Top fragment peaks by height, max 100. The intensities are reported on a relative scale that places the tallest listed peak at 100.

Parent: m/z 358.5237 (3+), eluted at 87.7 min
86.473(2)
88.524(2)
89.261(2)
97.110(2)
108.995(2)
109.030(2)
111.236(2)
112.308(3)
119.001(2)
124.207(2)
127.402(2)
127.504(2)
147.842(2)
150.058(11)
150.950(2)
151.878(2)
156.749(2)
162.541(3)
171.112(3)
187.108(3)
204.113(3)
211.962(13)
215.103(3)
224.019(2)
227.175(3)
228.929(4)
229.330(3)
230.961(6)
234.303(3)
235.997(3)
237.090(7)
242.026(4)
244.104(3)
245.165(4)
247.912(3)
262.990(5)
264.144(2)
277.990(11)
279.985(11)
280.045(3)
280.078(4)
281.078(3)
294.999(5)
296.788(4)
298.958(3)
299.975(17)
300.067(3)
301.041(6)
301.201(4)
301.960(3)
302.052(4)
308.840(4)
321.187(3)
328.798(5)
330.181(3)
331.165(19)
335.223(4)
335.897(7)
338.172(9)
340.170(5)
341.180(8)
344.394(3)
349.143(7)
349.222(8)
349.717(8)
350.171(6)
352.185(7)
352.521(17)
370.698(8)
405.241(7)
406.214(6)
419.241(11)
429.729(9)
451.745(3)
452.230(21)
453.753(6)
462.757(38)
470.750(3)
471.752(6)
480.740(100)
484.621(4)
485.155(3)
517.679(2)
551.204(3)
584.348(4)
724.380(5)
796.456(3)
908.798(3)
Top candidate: LGYPRHISM
Confidence: secure, 99%
Molecular formula: C48H76N14O12S
Bond coverage: 6 of 8
Residues the ladder does not order: P4-H6
What each peak is: 480.740 is y8 2+, 462.757 is b8 2+, 452.230 is y7 2+, 352.521 is p-H2O 3+, 419.241 is b7 2+, 150.058 is y1, 370.698 is y6 2+, 237.090 is y2, 453.753 is b8-H2O 2+, 350.171 is y3, 724.380 is b6, 171.112 is b2

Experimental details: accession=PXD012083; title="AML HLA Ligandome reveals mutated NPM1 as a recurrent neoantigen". Taxonomy: Homo sapiens. Conditions of this sample: material: peripheral blood mononuclear cells; clinical group: acute myeloid leukemia; extract: HLA-bound peptides (immunoprecipitation). There was no protease digestion in this experiment. Precursor fragmentation: CID.